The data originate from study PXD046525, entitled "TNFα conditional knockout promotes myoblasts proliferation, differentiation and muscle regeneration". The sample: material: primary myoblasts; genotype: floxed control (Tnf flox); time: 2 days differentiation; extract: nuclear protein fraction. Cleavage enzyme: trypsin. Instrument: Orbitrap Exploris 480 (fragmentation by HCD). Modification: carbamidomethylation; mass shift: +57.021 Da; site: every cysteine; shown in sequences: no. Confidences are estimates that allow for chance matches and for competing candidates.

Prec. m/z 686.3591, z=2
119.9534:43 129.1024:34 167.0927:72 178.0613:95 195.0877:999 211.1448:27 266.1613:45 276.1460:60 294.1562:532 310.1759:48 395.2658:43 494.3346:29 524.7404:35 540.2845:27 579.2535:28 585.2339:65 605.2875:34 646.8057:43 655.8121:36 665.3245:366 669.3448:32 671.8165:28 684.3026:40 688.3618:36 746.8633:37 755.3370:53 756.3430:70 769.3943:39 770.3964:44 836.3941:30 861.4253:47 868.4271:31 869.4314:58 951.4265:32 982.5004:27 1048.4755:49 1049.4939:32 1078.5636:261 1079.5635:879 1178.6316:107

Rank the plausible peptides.
  GHVPLIAVCDYK - 0.99

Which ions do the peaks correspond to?
310.1759  y2
585.2339  y4
684.3026  y5
755.3370  y6
868.4271  y7
1078.5636  y9
195.0877  b2
294.1562  b3
129.1024  y1-H2O
276.1460  b3-H2O
167.0927  a2
266.1613  a3
211.1448  internal-PL
395.2658  internal-PLIA
494.3346  internal-PLIAV

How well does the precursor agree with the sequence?
By calculation the m/z is 686.3581, which means an error of +1.4 ppm.

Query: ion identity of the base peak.
m/z 195.0877 is identified as b2, representing the first 2 residues (GH), charge 1+.